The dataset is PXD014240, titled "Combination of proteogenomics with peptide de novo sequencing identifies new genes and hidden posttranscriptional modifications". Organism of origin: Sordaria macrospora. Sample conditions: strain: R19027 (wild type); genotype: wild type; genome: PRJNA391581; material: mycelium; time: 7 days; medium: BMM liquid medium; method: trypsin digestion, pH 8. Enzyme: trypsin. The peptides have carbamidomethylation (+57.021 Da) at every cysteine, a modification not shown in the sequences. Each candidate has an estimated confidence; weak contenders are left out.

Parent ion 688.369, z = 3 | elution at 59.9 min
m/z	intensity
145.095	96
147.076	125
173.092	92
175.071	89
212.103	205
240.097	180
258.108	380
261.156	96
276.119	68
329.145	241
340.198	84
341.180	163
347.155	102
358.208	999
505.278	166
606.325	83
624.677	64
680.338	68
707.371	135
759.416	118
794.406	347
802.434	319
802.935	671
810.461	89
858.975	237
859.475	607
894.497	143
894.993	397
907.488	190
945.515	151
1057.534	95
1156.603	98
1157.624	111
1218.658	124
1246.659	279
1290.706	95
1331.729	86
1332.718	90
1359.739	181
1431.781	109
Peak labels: y2 +NK at 261.156, y3 +P at 358.208, y4 +F at 505.278, y5 +T at 606.325, y6 +T at 707.371, y7 +S at 794.406, y8 +L at 907.488, y14(2+) at 802.434, y15(2+) +L at 858.975, y16(2+) +A at 894.497, b2 +SS at 175.071, b3 +T at 276.119, b4 +A at 347.155, b10 at 1057.534, b11 +V at 1156.603, y3-H2O at 340.198, y3-NH3 at 341.180, b3-H2O at 258.108, b4-H2O at 329.145, a2 at 147.076, int(TA) at 173.092, int(PN) at 212.103
Possible sequences: {"SSTALSARPWVLSTTFPNK": "high"}
Mods: none
Elemental formula: C93H147N25O28
Explained intensity: 56%
Cleavages seen: 12 of 18
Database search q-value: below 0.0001
Organism: Sordaria macrospora
Precursor neutral mass: 2062.085 Da
Order not shown by the fragments: S6-W10, N18-K19